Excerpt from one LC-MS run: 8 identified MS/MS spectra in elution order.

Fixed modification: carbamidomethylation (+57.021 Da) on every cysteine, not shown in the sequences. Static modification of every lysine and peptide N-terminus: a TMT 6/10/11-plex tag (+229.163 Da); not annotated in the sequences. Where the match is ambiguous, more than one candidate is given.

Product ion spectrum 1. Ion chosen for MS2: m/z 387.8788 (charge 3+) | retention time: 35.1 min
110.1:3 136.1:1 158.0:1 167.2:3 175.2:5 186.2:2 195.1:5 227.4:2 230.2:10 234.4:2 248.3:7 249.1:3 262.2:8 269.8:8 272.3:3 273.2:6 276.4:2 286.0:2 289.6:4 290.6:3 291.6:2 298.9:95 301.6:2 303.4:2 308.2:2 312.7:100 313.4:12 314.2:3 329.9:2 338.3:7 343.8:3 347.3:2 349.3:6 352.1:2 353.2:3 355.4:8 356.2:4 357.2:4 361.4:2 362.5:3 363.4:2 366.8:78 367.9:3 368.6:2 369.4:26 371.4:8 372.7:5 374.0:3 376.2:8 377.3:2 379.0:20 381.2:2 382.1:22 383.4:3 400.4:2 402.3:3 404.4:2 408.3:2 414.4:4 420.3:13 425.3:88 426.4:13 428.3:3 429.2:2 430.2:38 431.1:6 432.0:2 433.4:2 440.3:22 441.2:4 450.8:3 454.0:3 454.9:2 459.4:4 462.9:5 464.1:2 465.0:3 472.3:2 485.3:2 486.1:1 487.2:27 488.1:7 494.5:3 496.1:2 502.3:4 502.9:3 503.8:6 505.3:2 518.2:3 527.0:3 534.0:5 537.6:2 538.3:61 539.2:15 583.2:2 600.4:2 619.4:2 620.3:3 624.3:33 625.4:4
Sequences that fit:
1. AEGHIYSR (99%)
Modified residues: only the fixed ones
Calculated monoisotopic mass: 1160.6141 Da
Matched intensity: 57%
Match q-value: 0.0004
What each peak is:
175.2	y1 +R
262.2	y2 +S
425.3	y3 +Y
538.3	y4 +I
366.8	y6++ +GH
430.2	b2 +AE
487.2	b3 +G
624.3	b4 +H
312.7	b4++
369.4	b5++ +I
273.2	a1
382.1	prec-H2O+++
110.1	immonium H
426.4	y3 isotope
488.1	b3 isotope
539.2	y4 isotope
625.4	b4 isotope

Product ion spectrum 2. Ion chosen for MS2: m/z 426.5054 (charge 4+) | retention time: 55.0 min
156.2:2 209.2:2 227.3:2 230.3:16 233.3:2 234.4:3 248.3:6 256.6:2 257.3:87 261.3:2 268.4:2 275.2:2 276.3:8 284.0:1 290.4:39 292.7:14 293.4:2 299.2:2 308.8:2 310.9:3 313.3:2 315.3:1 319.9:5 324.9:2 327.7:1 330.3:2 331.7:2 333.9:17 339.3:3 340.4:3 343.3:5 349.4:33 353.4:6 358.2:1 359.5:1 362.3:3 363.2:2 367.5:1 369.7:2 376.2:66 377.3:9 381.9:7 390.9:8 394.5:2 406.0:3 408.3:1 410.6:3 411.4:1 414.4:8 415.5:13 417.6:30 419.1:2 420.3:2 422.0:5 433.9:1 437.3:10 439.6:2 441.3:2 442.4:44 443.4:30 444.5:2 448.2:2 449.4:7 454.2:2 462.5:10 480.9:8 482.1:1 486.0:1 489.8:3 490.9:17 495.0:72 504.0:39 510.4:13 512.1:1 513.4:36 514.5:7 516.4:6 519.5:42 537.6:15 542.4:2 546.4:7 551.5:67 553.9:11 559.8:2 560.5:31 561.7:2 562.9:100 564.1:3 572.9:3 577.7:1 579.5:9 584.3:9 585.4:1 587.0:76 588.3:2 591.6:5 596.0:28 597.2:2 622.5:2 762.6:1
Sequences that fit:
1. IVHSGGPELAHK (99%)
Modified residues: only the fixed ones
Calculated monoisotopic mass: 1701.9932 Da
Matched intensity: 75%
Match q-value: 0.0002
What each peak is:
376.2	y1 +K
513.4	y2 +H
257.3	y2++
584.3	y3 +A
292.7	y3++
349.4	y4++ +L
462.5	y6++ +PE
490.9	y7++ +G
519.5	y8++ +G
562.9	y9++ +S
343.3	b1 +I
442.4	b2 +V
579.5	b3 +H
290.4	b3++
333.9	b4++ +S
390.9	b6++ +GG
504.0	b8++ +PE
560.5	b9++ +L
596.0	b10++ +A
510.4	y8-H2O++
553.9	y9-H2O++
495.0	b8-H2O++
587.0	b10-H2O++
551.5	a3
377.3	y1 isotope
514.5	y2 isotope
585.4	y3 isotope

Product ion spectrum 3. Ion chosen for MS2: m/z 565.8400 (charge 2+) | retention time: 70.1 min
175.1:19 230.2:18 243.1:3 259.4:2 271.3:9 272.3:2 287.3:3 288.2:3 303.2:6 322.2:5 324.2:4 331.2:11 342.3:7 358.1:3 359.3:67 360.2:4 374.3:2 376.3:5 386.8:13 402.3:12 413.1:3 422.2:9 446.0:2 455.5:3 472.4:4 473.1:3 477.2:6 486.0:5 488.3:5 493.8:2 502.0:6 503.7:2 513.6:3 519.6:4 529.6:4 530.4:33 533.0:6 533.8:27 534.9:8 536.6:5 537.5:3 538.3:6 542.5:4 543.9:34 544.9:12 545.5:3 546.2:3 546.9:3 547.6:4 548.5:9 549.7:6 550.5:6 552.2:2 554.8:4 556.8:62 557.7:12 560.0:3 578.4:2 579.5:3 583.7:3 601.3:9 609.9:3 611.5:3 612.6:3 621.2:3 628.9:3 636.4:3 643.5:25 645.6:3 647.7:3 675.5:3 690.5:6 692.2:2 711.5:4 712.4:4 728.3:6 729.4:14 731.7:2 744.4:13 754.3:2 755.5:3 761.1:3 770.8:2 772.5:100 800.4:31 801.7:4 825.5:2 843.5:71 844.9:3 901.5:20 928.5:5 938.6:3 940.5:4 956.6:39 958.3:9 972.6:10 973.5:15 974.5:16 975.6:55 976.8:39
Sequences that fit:
1. TAQLEALR (99%)
Modified residues: only the fixed ones
Calculated monoisotopic mass: 1129.6658 Da
Matched intensity: 50%
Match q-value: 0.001
Protein's organism: Paratrimastix pyriformis
What each peak is:
175.1	y1 +R
288.2	y2 +L
359.3	y3 +A
488.3	y4 +E
601.3	y5 +L
729.4	y6 +Q
800.4	y7 +A
331.2	b1 +T
402.3	b2 +A
530.4	b3 +Q
643.5	b4 +L
772.5	b5 +E
843.5	b6 +A
956.6	b7 +L
271.3	y2-NH3
711.5	y6-H2O
755.5	b5-NH3
825.5	b6-H2O
938.6	b7-H2O
303.2	a1
374.3	a2
556.8	prec-H2O++
360.2	y3 isotope

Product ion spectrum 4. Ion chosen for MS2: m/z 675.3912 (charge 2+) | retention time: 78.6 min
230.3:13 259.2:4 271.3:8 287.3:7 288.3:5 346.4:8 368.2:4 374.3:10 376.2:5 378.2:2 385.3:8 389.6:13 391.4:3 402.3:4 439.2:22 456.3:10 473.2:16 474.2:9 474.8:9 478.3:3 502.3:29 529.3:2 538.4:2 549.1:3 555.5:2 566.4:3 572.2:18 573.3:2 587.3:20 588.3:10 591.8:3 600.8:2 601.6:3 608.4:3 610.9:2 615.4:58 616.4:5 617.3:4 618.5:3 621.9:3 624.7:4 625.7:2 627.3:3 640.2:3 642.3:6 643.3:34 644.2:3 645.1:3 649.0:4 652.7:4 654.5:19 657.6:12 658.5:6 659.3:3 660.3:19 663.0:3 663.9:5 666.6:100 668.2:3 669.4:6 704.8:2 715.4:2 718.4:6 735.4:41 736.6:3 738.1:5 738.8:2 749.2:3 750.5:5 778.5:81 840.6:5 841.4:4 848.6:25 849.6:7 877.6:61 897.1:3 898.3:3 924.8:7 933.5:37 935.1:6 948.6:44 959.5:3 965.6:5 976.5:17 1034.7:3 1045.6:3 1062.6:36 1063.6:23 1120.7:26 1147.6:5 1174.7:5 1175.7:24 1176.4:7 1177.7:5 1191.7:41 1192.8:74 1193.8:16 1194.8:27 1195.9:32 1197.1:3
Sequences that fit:
1. GSQIYVANLR (99%)
Modified residues: only the fixed ones
Calculated monoisotopic mass: 1348.7666 Da
Matched intensity: 50%
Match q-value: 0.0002
Protein's organism: Paratrimastix pyriformis
What each peak is:
402.3	y3 +NLR
473.2	y4 +A
735.4	y6 +YV
848.6	y7 +I
976.5	y8 +Q
1063.6	y9 +S
287.3	b1 +G
374.3	b2 +S
502.3	b3 +Q
615.4	b4 +I
778.5	b5 +Y
877.6	b6 +V
948.6	b7 +A
1062.6	b8 +N
1175.7	b9 +L
271.3	y2-NH3
385.3	y3-NH3
456.3	y4-NH3
718.4	y6-NH3
259.2	a1
587.3	a4
750.5	a5
1147.6	a9
666.6	prec-H2O++
616.4	b4 isotope

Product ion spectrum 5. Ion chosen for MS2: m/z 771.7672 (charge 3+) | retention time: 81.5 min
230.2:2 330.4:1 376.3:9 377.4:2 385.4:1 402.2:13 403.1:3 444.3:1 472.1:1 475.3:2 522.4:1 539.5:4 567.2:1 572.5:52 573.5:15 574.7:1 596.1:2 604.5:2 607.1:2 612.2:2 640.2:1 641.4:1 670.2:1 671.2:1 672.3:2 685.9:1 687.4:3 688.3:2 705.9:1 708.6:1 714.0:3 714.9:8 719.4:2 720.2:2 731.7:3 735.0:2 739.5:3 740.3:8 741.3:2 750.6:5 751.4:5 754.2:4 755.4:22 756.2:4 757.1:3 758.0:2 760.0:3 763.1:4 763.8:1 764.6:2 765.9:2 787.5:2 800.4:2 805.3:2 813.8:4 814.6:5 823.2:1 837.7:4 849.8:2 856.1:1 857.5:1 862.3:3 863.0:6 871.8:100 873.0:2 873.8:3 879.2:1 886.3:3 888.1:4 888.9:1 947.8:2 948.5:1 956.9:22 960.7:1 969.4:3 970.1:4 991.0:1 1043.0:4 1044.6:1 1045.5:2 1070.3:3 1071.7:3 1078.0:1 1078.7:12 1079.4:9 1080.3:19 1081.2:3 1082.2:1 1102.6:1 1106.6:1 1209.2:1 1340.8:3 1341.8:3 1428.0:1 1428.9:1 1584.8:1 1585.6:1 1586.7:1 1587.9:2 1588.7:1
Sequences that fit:
1. GDHTFVGYYKDPVK (99%)
Modified residues: only the fixed ones
Calculated monoisotopic mass: 2312.2774 Da
Matched intensity: 56%
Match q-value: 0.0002
Protein's organism: Paratrimastix pyriformis
What each peak is:
376.3	y1 +K
572.5	y3 +PV
687.4	y4 +D
604.5	y6++ +YK
837.7	y10++
888.1	y11++ +T
956.9	y12++ +H
402.2	b2 +GD
539.5	b3 +H
886.3	b6 +TFV
871.8	b11++
1078.7	a8
755.4	y9-H2O++ or y9-NH3++
377.4	y1 isotope
403.1	b2 isotope
573.5	y3 isotope

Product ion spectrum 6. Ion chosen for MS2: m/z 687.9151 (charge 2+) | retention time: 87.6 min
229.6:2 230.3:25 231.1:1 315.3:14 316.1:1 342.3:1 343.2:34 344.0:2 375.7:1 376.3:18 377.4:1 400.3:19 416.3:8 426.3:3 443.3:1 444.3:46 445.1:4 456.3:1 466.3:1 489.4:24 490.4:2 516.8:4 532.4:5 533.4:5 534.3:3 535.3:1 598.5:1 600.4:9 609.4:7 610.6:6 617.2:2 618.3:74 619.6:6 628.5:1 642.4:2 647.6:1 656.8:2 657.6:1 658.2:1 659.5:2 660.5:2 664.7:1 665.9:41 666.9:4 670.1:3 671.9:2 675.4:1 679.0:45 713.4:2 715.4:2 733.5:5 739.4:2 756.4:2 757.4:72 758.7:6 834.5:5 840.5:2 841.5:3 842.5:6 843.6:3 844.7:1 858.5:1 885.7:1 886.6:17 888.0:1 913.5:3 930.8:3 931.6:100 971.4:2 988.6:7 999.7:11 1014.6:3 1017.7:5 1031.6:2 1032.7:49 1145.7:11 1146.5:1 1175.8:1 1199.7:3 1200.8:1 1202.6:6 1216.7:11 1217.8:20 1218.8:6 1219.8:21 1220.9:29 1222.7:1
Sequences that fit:
1. LTPTDELK (99%)
Modified residues: only the fixed ones
Calculated monoisotopic mass: 1373.8172 Da
Matched intensity: 64%
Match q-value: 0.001
Protein's organism: Paratrimastix pyriformis
What each peak is:
376.3	y1 +K
489.4	y2 +L
618.3	y3 +E
733.5	y4 +D
834.5	y5 +T
931.6	y6 +P
1032.7	y7 +T
516.8	y7++
343.2	b1 +L
444.3	b2 +T
642.4	b4 +PT
757.4	b5 +D
886.6	b6 +E
999.7	b7 +L
600.4	y3-H2O
913.5	y6-H2O
1014.6	y7-H2O
426.3	b2-H2O
739.4	b5-H2O
315.3	a1
416.3	a2
679.0	prec-H2O++
377.4	y1 isotope
445.1	b2 isotope
490.4	y2 isotope

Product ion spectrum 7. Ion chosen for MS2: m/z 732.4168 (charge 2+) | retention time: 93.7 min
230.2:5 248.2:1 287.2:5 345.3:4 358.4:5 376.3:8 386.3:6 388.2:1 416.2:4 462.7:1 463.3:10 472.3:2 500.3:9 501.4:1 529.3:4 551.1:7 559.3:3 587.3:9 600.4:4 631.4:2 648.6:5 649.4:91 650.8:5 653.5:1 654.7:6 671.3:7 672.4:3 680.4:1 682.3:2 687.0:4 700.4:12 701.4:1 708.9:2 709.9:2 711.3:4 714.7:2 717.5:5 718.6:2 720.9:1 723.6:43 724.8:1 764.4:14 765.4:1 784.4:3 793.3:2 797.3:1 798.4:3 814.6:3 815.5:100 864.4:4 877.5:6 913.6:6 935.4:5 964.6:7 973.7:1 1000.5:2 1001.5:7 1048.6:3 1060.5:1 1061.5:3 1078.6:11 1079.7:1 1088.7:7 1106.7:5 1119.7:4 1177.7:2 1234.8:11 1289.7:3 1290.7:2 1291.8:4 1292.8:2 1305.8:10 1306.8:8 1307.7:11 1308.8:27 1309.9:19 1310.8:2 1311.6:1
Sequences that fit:
1. GVNSLDWSK (99%)
Modified residues: only the fixed ones
Calculated monoisotopic mass: 1462.8186 Da
Matched intensity: 61%
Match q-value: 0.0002
Protein's organism: Paratrimastix pyriformis
What each peak is:
376.3	y1 +K
463.3	y2 +S
649.4	y3 +W
764.4	y4 +D
877.5	y5 +L
964.6	y6 +S
1078.6	y7 +N
1177.7	y8 +V
287.2	b1 +G
386.3	b2 +V
500.3	b3 +N
587.3	b4 +S
700.4	b5 +L
815.5	b6 +D
1001.5	b7 +W
1088.7	b8 +S
1061.5	y7-NH3
798.4	b6-NH3
559.3	a4
723.6	prec-H2O++
501.4	b3 isotope
701.4	b5 isotope
765.4	y4 isotope
1079.7	y7 isotope

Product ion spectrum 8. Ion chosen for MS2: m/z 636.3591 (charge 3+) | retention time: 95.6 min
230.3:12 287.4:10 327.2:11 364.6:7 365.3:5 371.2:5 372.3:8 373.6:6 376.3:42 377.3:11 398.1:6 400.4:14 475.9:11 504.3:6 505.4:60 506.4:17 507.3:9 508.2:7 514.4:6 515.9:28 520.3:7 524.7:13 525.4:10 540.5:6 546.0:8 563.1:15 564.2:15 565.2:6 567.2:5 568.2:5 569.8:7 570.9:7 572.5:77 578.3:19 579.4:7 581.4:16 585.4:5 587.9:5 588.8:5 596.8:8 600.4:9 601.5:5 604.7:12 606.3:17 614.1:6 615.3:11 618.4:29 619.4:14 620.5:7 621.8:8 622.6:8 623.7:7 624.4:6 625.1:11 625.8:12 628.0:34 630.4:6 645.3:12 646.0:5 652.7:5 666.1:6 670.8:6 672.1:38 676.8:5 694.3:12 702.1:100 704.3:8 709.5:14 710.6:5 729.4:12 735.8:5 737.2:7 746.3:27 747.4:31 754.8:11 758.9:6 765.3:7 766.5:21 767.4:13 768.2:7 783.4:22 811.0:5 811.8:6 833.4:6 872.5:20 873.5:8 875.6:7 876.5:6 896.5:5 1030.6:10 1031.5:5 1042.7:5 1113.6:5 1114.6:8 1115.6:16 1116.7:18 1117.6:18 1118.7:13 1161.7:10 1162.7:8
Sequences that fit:
1. AQFQEQSIQLEK (90%)
Modified residues: only the fixed ones
Calculated monoisotopic mass: 1906.0566 Da
Matched intensity: 41%
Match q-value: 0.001
Protein's organism: Paratrimastix pyriformis
What each peak is:
376.3	y1 +K
505.4	y2 +E
618.4	y3 +L
746.3	y4 +Q
704.3	b4
833.4	b5 +E
524.7	b7++ +QS
1161.7	b8 +I
581.4	b8++
645.3	b9++ +Q
702.1	b10++ +L
766.5	b11++ +E
600.4	y3-H2O
729.4	y4-NH3
1030.6	b7-H2O
515.9	b7-H2O++
572.5	b8-H2O++
377.3	y1 isotope
506.4	y2 isotope
619.4	y3 isotope
1162.7	b8 isotope

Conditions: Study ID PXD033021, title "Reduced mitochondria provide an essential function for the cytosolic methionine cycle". The sample under study is from Paratrimastix pyriformis. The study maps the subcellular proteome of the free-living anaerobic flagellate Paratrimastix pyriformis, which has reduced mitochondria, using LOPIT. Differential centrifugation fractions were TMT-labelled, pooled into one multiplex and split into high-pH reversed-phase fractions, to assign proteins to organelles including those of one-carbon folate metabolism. Sample details: material: cells; tmt channels: differential centrifugation subcellular fractions (LOPIT). Enzyme used for proteolysis: trypsin. Acquisition details: instrument Orbitrap Fusion, fragmentation CID. Fragments were measured at unit resolution, so match them within 0.5 m/z.